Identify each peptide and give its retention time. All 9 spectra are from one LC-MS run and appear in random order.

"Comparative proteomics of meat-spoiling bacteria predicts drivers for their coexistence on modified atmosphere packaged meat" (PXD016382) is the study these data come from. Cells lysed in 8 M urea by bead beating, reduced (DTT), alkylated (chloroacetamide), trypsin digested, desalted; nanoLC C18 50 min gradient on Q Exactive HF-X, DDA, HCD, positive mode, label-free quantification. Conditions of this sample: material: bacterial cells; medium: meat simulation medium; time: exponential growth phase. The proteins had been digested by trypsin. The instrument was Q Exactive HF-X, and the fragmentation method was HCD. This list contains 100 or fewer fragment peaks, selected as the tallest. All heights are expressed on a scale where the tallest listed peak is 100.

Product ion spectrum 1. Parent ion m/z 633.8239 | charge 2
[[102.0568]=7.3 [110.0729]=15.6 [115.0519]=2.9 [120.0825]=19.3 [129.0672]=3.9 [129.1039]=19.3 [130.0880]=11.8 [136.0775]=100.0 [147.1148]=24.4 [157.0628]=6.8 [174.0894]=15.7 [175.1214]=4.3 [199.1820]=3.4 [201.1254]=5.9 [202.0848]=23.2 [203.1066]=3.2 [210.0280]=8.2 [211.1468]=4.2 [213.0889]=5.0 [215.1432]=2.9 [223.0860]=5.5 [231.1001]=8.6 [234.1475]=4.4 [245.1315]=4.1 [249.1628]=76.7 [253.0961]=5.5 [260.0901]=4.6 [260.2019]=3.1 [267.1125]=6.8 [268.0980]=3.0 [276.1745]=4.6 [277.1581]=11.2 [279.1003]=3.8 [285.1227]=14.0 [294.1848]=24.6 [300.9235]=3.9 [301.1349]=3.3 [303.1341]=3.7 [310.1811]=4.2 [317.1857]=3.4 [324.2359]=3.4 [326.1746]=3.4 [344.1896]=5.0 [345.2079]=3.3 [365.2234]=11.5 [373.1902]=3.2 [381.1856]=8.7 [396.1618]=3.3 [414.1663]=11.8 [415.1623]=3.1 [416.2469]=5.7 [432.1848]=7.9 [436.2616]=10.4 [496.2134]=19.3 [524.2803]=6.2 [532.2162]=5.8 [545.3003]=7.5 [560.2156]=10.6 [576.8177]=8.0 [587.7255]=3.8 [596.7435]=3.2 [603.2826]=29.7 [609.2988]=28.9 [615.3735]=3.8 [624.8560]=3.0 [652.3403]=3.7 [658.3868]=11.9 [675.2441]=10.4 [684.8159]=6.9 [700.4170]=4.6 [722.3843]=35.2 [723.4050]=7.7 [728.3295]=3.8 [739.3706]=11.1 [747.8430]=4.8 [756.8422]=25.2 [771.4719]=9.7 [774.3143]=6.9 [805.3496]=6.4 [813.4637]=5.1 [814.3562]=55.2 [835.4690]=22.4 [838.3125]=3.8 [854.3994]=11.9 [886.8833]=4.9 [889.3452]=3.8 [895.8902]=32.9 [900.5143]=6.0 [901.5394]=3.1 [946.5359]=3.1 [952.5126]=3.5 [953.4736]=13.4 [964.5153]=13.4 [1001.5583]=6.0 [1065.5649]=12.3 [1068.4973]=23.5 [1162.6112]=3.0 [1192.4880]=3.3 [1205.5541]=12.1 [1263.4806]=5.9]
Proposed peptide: NSTEIILDM(+15.99)SK [0.99]
Assigned peaks: 147.1148 y1; 234.1475 y2; 381.1856 y3; 496.2134 y4; 609.2988 y5; 722.3843 y6; 835.4690 y7; 964.5153 y8; 1065.5649 y9; 202.0848 b2; 303.1341 b3; 129.1039 y1-H2O; 130.0880 y1-NH3; 317.1857 y3-CH4SO; 545.3003 y5-CH4SO; 658.3868 y6-CH4SO; 771.4719 y7-CH4SO; 900.5143 y8-CH4SO; 1001.5583 y9-CH4SO; 524.2803 y9-H2O(2+); 285.1227 b3-H2O; 414.1663 b4-H2O; 174.0894 a2; 102.0568 imm(E)
Recorded at 40.3 min

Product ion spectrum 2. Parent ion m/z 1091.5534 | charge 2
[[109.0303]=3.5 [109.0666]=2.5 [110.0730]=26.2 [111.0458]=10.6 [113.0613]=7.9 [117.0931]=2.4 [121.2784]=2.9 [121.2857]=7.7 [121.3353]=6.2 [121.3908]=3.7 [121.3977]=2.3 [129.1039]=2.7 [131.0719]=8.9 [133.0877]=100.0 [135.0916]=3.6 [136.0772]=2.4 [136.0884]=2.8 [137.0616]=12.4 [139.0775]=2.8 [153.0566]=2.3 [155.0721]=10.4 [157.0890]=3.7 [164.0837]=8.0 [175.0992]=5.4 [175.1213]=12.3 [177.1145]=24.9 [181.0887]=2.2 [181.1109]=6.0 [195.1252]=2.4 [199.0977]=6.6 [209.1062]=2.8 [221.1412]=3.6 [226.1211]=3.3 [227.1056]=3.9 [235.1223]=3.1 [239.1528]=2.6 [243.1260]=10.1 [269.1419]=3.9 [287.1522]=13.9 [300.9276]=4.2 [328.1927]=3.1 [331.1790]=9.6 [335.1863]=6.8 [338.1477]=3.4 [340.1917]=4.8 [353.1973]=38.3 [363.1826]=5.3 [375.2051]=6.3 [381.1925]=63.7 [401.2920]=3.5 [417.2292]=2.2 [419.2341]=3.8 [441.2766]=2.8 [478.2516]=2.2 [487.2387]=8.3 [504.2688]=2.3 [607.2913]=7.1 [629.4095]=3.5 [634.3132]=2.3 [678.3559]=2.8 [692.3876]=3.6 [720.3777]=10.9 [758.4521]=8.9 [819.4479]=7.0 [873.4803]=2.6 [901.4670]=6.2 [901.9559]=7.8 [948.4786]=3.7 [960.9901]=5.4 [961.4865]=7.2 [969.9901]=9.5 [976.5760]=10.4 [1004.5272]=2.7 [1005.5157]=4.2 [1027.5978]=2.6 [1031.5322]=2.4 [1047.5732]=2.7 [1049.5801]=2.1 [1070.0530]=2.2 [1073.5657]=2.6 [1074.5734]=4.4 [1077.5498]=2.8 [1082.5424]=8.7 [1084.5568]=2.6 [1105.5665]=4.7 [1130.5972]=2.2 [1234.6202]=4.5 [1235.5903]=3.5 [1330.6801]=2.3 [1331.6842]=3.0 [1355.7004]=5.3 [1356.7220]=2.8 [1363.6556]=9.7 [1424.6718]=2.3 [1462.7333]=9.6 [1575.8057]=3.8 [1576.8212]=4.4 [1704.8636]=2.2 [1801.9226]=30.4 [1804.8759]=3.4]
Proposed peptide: ATAHPEIVEETMDEVELLR [0.99]
Assigned peaks: 175.1213 y1; 401.2920 y3; 629.4095 y5; 758.4521 y6; 873.4803 y7; 1004.5272 y8; 1105.5665 y9; 1234.6202 y10; 1363.6556 y11; 1462.7333 y12; 1575.8057 y13; 1704.8636 y14; 1801.9226 y15; 901.4670 y15(2+); 969.9901 y16(2+); 1005.5157 y17(2+); 381.1925 b4; 478.2516 b5; 607.2913 b6; 720.3777 b7; 819.4479 b8; 948.4786 b9; 1077.5498 b10; 1424.6718 b13; 960.9901 y16-H2O(2+); 961.4865 y16-NH3(2+); 226.1211 b3-H2O; 363.1826 b4-H2O; 353.1973 a4; 692.3876 a7; 1082.5424 precursor-H2O(2+); 340.1917 int(PEI); 110.0730 imm(H); 1576.8212 y13+i
Recorded at 58.3 min

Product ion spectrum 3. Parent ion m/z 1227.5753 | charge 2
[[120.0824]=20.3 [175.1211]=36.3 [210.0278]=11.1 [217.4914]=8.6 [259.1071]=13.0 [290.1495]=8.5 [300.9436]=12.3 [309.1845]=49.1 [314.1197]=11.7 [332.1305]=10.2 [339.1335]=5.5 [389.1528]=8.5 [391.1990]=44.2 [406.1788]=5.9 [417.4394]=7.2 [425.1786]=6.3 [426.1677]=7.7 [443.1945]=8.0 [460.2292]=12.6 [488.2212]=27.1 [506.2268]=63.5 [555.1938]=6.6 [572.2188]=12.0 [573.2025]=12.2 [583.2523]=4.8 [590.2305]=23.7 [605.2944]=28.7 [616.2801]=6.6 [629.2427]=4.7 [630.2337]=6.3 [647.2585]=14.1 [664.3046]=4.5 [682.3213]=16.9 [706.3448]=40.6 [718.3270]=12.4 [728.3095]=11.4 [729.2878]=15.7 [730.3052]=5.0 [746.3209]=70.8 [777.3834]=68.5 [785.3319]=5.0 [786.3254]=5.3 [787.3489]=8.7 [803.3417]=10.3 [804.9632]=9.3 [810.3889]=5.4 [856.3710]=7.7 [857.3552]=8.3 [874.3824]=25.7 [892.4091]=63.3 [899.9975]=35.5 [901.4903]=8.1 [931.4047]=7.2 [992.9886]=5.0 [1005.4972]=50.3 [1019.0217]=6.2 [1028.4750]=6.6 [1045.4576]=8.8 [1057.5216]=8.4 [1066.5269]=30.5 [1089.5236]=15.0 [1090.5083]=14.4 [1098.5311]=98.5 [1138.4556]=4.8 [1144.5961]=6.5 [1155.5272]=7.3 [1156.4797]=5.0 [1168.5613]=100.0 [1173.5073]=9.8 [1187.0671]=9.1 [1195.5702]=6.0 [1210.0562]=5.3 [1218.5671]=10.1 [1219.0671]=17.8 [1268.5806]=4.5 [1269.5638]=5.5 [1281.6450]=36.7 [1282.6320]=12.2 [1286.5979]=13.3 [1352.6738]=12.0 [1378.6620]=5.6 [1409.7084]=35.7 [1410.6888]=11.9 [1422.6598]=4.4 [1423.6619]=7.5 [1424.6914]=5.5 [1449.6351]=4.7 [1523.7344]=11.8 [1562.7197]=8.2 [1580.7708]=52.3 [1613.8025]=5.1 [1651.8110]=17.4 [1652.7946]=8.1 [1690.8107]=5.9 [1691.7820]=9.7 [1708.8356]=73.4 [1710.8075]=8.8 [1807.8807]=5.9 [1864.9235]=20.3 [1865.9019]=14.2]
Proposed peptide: SGNPSM(+15.99)GVGAGNGAIYLDATVDTDR [0.99]
Assigned peaks: 175.1211 y1; 290.1495 y2; 391.1990 y3; 506.2268 y4; 605.2944 y5; 706.3448 y6; 777.3834 y7; 892.4091 y8; 1005.4972 y9; 1168.5613 y10; 1281.6450 y11; 1352.6738 y12; 1409.7084 y13; 1580.7708 y15; 1651.8110 y16; 1708.8356 y17; 1864.9235 y19; 1098.5311 y22(2+); 259.1071 b3; 443.1945 b5; 590.2305 b6; 647.2585 b7; 746.3209 b8; 803.3417 b9; 874.3824 b10; 931.4047 b11; 1045.4576 b12; 1173.5073 b14; 1286.5979 b15; 488.2212 y4-H2O; 1690.8107 y17-H2O; 1066.5269 y22-CH4SO(2+); 1089.5236 y22-H2O(2+); 339.1335 b4-NH3; 425.1786 b5-H2O; 426.1677 b5-NH3; 572.2188 b6-H2O; 573.2025 b6-NH3; 583.2523 b7-CH4SO; 629.2427 b7-H2O; 682.3213 b8-CH4SO; 728.3095 b8-H2O; 729.2878 b8-NH3; 785.3319 b9-H2O; 786.3254 b9-NH3; 810.3889 b10-CH4SO; 856.3710 b10-H2O; 857.3552 b10-NH3; 1156.4797 b14-NH3; 1268.5806 b15-H2O; 1269.5638 b15-NH3; 718.3270 a8; 1195.5702 precursor-CH4SO(2+); 1218.5671 precursor-H2O(2+); 1219.0671 precursor-NH3(2+); 314.1197 int(PSM(+15.99)-H2O); 332.1305 int(PSM(+15.99)); 389.1528 int(PSM(+15.99)G)
Recorded at 48.2 min

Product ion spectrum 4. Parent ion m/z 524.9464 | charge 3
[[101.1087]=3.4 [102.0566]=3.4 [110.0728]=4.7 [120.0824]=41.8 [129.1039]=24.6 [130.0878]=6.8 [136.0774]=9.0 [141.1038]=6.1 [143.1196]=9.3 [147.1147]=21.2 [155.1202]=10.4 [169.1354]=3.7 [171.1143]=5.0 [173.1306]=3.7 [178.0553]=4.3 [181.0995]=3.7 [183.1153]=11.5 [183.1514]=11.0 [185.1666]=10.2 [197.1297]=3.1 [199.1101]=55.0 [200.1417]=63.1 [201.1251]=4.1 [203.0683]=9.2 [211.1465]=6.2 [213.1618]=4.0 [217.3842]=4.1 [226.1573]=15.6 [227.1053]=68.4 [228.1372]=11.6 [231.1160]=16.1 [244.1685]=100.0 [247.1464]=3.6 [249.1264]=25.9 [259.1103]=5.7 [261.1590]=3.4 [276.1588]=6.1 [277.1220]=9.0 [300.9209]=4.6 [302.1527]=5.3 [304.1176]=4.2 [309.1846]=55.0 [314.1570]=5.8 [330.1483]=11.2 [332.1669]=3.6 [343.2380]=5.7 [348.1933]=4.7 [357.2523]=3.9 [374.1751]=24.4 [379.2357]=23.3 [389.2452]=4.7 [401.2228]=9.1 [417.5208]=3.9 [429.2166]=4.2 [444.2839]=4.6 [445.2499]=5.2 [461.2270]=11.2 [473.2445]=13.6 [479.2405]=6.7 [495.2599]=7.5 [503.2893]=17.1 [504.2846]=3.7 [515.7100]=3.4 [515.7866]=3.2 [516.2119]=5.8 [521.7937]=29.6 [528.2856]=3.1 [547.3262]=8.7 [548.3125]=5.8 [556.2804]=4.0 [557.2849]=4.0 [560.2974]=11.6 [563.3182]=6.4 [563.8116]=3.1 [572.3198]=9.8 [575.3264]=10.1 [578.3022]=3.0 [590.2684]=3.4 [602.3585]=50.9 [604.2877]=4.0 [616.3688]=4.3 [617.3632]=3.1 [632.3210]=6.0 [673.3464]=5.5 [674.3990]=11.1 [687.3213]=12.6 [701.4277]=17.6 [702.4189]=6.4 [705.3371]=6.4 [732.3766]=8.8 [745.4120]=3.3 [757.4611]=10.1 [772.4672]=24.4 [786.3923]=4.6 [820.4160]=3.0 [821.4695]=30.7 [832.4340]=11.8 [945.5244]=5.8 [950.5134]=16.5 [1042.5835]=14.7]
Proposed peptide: NISDTPLSLHFSNK [0.99]
Assigned peaks: 147.1147 y1; 261.1590 y2; 348.1933 y3; 495.2599 y4; 632.3210 y5; 745.4120 y6; 832.4340 y7; 945.5244 y8; 1042.5835 y9; 521.7937 y9(2+); 572.3198 y10(2+); 673.3464 y12(2+); 228.1372 b2; 129.1039 y1-H2O; 130.0878 y1-NH3; 563.3182 y10-H2O(2+); 563.8116 y10-NH3(2+); 705.3371 b13-NH3(2+); 200.1417 a2; 304.1176 int(SDT); 101.1087 imm(K); 110.0728 imm(H); 120.0824 imm(F)
Probably mixed in: EFAVVNLEK, 2+, precursor 524.79. Ions: 276.1588 y2; 277.1220 b2; 389.2452 y3; 503.2893 y4; 602.3585 y5; 701.4277 y6; 772.4672 y7
Recorded at 47.4 min

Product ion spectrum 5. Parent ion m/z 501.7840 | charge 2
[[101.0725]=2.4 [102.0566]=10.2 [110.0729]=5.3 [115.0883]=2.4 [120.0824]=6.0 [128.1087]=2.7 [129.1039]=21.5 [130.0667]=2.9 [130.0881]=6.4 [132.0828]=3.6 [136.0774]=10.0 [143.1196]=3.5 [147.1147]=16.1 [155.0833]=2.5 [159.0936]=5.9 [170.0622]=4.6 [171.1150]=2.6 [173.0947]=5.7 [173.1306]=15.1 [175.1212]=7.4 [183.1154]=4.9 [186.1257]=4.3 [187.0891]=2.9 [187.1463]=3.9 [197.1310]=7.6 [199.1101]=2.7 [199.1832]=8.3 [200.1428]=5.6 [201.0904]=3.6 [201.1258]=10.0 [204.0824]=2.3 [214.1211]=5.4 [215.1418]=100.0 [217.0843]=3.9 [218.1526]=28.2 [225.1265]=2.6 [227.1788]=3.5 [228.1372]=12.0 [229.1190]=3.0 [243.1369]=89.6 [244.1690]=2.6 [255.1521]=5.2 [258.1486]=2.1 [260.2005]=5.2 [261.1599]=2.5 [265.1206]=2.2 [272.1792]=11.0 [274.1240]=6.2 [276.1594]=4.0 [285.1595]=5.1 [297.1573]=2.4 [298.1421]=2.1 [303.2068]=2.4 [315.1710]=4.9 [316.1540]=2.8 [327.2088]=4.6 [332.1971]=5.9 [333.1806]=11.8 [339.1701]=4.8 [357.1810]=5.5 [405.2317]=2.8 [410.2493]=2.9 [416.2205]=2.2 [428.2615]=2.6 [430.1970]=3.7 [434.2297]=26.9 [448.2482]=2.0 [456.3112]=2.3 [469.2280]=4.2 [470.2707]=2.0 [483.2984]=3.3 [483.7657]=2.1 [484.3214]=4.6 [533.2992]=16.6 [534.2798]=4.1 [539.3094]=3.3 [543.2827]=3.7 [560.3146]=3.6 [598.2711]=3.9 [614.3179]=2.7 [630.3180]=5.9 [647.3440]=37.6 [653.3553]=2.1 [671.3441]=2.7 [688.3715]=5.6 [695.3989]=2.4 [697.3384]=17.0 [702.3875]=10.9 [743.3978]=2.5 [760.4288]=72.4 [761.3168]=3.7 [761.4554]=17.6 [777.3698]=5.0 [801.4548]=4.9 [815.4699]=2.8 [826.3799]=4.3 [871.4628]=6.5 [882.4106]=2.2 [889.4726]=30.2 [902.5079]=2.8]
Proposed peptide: IEINVTDAK [0.99]
Assigned peaks: 147.1147 y1; 218.1526 y2; 333.1806 y3; 434.2297 y4; 533.2992 y5; 647.3440 y6; 760.4288 y7; 889.4726 y8; 243.1369 b2; 470.2707 b4; 129.1039 y1-H2O; 130.0881 y1-NH3; 200.1428 y2-H2O; 201.1258 y2-NH3; 315.1710 y3-H2O; 316.1540 y3-NH3; 416.2205 y4-H2O; 258.1486 y5-H2O(2+); 630.3180 y6-NH3; 743.3978 y7-NH3; 871.4628 y8-H2O; 225.1265 b2-H2O; 653.3553 b6-NH3; 215.1418 a2; 186.1257 int(NV-CO); 214.1211 int(NV); 217.0843 int(TD); 228.1372 int(IN); 327.2088 int(INV); 339.1701 int(EIN-H2O); 357.1810 int(EIN); 430.1970 int(NVTD); 102.0566 imm(E)
Probably mixed in: VTIQDIANK, 2+, precursor 501.29. Ions: 261.1599 y2; 332.1971 y3; 560.3146 y5; 688.3715 y6; 801.4548 y7; 902.5079 y8
Recorded at 39.6 min

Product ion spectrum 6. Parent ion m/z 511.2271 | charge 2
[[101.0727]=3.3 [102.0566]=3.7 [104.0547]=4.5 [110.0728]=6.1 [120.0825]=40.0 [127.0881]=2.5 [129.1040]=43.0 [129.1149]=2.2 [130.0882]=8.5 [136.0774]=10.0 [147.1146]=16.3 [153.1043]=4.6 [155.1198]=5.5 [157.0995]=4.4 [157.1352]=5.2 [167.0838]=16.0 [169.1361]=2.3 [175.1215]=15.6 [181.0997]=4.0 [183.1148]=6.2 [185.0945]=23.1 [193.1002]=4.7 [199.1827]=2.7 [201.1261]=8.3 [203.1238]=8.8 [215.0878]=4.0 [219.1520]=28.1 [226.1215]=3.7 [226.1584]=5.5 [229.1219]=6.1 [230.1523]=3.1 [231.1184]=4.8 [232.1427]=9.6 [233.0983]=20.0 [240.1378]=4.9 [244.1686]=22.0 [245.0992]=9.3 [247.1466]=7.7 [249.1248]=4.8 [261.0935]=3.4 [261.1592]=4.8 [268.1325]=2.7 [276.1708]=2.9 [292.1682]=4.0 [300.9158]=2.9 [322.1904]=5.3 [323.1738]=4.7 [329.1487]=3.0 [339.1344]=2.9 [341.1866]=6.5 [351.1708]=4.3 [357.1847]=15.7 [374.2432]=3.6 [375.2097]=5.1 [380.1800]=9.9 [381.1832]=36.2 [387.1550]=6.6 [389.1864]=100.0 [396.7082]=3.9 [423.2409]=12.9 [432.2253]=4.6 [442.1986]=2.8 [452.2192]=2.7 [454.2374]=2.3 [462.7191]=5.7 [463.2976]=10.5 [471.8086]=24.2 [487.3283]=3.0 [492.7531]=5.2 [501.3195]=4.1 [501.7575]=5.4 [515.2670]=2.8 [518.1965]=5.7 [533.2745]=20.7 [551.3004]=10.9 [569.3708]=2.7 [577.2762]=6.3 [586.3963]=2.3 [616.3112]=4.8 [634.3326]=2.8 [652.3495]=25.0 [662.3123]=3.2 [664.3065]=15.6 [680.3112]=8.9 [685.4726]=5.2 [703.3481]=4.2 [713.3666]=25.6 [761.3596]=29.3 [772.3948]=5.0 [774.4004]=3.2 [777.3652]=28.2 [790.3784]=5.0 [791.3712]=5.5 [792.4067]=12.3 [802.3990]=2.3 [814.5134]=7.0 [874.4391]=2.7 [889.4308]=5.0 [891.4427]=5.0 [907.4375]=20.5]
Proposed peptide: EMPSSDMPK [0.99]
Assigned peaks: 147.1146 y1; 244.1686 y2; 375.2097 y3; 577.2762 y5; 664.3065 y6; 761.3596 y7; 381.1832 y7(2+); 261.0935 b2; 129.1040 y1-H2O; 130.0882 y1-NH3; 226.1584 y2-H2O; 102.0566 a1; 233.0983 a2; 104.0547 imm(M)
Recorded at 32.3 min

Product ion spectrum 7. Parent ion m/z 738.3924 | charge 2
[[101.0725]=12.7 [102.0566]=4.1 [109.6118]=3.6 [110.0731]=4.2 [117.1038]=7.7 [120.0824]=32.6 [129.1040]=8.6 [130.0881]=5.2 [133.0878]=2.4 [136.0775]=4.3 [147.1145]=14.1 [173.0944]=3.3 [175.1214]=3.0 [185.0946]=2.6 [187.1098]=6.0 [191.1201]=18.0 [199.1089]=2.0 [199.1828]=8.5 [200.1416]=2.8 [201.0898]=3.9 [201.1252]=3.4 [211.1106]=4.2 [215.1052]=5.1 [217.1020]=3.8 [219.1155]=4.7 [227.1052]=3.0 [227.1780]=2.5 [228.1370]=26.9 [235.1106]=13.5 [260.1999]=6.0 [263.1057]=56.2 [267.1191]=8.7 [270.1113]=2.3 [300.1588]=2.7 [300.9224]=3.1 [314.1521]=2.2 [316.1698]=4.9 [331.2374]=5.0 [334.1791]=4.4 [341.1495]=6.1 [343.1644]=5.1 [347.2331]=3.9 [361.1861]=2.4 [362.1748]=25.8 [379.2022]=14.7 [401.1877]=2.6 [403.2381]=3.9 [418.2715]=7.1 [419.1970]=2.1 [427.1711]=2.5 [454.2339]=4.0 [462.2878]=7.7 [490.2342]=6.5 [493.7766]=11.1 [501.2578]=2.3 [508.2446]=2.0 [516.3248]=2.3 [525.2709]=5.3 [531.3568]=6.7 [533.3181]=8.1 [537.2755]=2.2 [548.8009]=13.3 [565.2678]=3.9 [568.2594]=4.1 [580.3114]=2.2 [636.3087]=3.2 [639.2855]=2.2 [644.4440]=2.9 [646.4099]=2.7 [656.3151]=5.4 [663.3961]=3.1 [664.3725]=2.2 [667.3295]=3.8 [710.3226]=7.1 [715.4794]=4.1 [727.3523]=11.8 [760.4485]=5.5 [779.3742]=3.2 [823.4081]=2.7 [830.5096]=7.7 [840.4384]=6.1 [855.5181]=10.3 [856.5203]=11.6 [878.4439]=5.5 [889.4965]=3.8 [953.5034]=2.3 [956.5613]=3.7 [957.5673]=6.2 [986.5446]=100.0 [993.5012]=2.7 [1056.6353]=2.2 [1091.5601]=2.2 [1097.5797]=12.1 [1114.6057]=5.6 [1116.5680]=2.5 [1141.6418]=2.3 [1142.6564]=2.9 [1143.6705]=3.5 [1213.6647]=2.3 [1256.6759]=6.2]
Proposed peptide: FDVQPENLAMAIK [0.99]
Assigned peaks: 147.1145 y1; 260.1999 y2; 331.2374 y3; 533.3181 y5; 646.4099 y6; 760.4485 y7; 889.4965 y8; 986.5446 y9; 493.7766 y9(2+); 1114.6057 y10; 1213.6647 y11; 263.1057 b2; 362.1748 b3; 490.2342 b4; 129.1040 y1-H2O; 130.0881 y1-NH3; 1097.5797 y10-NH3; 548.8009 y10-H2O(2+); 235.1106 a2; 334.1791 a3; 187.1098 int(DV-CO); 199.1089 int(PE-CO); 200.1416 int(VQ-CO); 215.1052 int(DV); 227.1052 int(PE); 228.1370 int(VQ); 316.1698 int(LAM); 341.1495 int(PEN); 343.1644 int(DVQ); 454.2339 int(VQPE); 525.2709 int(PENLA); 656.3151 int(PENLAM); 101.0725 imm(Q); 102.0566 imm(E); 120.0824 imm(F)
Probably mixed in: LGEHNIDVLEGNEQFINAAK, 3+, precursor 737.72. Ions: 300.1588 b3; 779.3742 b7; 878.4439 b8; 1091.5601 y10
Recorded at 54.7 min

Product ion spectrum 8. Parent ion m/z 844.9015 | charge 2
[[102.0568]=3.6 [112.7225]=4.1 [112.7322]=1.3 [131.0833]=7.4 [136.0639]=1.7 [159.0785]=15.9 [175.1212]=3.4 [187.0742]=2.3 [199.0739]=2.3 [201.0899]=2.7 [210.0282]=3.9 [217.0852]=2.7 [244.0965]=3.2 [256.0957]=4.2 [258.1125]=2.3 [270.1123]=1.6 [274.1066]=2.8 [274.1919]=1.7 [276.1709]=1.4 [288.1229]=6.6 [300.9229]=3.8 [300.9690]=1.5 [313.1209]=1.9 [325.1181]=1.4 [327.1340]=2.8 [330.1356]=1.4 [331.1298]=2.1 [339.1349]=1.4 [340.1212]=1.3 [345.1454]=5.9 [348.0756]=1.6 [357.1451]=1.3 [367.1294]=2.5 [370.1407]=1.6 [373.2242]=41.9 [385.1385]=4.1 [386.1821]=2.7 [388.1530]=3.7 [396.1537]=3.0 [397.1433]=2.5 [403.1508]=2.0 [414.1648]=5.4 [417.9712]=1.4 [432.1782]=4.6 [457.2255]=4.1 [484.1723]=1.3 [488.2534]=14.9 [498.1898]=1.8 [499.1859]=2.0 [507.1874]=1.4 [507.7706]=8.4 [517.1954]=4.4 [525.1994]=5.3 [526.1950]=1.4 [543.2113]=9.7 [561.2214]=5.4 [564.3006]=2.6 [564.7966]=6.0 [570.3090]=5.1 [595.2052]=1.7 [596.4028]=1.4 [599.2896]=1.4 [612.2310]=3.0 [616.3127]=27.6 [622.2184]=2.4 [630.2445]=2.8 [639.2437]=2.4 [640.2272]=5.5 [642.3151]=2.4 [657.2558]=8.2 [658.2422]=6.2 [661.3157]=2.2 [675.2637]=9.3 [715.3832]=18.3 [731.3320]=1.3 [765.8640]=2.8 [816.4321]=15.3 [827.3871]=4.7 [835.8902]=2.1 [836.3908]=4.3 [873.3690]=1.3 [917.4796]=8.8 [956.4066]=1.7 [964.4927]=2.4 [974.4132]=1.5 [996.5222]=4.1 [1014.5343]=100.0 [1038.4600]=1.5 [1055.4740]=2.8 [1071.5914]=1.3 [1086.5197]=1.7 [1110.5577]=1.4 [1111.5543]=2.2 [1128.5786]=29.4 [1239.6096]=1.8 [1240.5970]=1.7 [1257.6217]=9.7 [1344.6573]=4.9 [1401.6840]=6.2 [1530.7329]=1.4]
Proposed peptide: SAEGSENPTTVQDPTR [0.99]
Assigned peaks: 175.1212 y1; 276.1709 y2; 373.2242 y3; 488.2534 y4; 616.3127 y5; 715.3832 y6; 816.4321 y7; 917.4796 y8; 1014.5343 y9; 507.7706 y9(2+); 1128.5786 y10; 564.7966 y10(2+); 1257.6217 y11; 1344.6573 y12; 1401.6840 y13; 1530.7329 y14; 765.8640 y14(2+); 159.0785 b2; 288.1229 b3; 345.1454 b4; 432.1782 b5; 561.2214 b6; 675.2637 b7; 873.3690 b9; 974.4132 b10; 599.2896 y5-NH3; 996.5222 y9-H2O; 1111.5543 y10-NH3; 1239.6096 y11-H2O; 1240.5970 y11-NH3; 270.1123 b3-H2O; 327.1340 b4-H2O; 414.1648 b5-H2O; 543.2113 b6-H2O; 657.2558 b7-H2O; 658.2422 b7-NH3; 956.4066 b10-H2O; 1055.4740 b11-H2O; 131.0833 a2; 835.8902 precursor-H2O(2+); 836.3908 precursor-NH3(2+); 187.0742 int(EG); 199.0739 int(SE-H2O); 201.0899 int(AE); 217.0852 int(SE); 244.0965 int(EN); 256.0957 int(EGS-H2O); 258.1125 int(AEG); 274.1066 int(EGS); 313.1209 int(SEN-H2O); 331.1298 int(SEN); 388.1530 int(GSEN); 403.1508 int(EGSE); 642.3151 int(PTTVQD); 102.0568 imm(E)
Recorded at 29.9 min

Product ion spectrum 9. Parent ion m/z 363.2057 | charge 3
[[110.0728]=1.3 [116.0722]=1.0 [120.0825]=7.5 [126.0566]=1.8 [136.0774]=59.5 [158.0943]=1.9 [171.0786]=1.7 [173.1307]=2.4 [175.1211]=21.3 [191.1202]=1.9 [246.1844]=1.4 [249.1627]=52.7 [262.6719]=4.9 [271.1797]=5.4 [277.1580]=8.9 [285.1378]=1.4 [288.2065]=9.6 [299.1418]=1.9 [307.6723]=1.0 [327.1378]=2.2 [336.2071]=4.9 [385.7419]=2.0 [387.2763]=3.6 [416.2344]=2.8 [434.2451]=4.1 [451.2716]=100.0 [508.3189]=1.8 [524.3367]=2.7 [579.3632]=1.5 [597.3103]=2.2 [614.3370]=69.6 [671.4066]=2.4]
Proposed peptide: ESTVFHVIR [0.99]
Assigned peaks: 175.1211 y1; 288.2065 y2; 387.2763 y3; 524.3367 y4; 262.6719 y4(2+); 671.4066 y5; 336.2071 y5(2+); 385.7419 y6(2+); 158.0943 y1-NH3; 271.1797 y2-NH3; 110.0728 imm(H); 120.0825 imm(F)
Recorded at 40.3 min